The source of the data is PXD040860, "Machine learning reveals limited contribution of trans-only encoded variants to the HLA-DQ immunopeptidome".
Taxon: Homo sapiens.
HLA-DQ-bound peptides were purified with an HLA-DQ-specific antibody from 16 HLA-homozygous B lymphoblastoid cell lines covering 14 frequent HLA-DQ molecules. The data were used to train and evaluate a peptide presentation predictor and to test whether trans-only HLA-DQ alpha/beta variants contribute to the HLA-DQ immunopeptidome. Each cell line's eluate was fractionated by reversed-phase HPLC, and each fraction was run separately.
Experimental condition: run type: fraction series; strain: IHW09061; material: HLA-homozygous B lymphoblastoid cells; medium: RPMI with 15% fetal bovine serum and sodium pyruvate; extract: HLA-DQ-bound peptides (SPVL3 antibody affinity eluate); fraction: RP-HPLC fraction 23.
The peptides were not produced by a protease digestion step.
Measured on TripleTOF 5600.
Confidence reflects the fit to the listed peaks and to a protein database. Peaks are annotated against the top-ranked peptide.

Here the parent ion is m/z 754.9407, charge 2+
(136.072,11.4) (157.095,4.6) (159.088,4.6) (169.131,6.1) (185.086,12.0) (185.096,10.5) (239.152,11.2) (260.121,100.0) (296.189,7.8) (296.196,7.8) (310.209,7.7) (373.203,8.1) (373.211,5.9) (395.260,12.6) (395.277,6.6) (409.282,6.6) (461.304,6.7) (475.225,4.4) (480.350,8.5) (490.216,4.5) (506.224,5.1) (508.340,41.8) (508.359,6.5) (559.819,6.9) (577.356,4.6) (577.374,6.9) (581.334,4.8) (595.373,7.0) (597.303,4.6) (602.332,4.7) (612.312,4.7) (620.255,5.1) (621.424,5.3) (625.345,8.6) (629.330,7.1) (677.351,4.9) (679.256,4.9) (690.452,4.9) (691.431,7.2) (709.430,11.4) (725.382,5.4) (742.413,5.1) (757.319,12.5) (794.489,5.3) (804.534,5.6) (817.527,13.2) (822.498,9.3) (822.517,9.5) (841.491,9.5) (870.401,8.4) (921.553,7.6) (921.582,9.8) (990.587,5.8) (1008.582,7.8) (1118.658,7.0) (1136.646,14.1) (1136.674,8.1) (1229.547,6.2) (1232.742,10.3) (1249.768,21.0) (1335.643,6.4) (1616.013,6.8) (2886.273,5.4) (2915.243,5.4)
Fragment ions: y3 at 260.12; y4 at 373.21; b3 at 310.21; b4 at 409.28; b5 at 508.34; b6 at 621.42; b8 at 822.52; b9 at 921.58; b11 at 1136.67; b12 at 1249.77; b7-H2O at 690.45; b10-H2O at 990.59; b11-H2O at 1118.66; b12-NH3 at 1232.74; internal-PVV at 296.20
Likeliest peptide: LPVVVISNVSQLPSG 99%
PTMs: none
Formula: C68H117N17O21
Calculated mass: 1507.8610 Da
Intensity explained: 41%
Bond coverage: 8 of 14
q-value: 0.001
Taxon: Homo sapiens
Measured neutral mass: 1507.867 Da
Residues whose order the peaks leave open: L1-V3, S7-N8, S10-Q11, P13-G15